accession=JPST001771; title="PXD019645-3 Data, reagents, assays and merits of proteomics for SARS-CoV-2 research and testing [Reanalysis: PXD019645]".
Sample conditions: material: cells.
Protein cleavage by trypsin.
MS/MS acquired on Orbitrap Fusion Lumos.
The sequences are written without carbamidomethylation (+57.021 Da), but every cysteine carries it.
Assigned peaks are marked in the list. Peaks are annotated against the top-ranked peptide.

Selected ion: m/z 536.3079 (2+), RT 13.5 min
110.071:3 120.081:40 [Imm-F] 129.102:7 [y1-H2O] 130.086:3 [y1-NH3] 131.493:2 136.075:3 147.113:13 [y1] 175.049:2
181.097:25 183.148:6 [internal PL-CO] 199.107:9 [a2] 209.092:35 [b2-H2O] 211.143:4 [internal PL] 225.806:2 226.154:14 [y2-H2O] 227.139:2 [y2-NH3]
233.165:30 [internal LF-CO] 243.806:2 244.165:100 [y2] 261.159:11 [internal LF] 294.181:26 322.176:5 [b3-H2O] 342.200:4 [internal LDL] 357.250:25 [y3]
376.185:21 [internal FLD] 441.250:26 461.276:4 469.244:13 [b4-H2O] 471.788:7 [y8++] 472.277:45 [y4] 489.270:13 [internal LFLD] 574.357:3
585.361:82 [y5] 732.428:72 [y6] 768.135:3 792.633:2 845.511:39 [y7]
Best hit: EPLFLDLPK [confident, 99%]
PTMs: none; Molecular formula: C52H82N10O14; Calculated monoisotopic mass: 1070.6012 Da; Cleavages seen: 8 of 8; Stretches of unproven order: none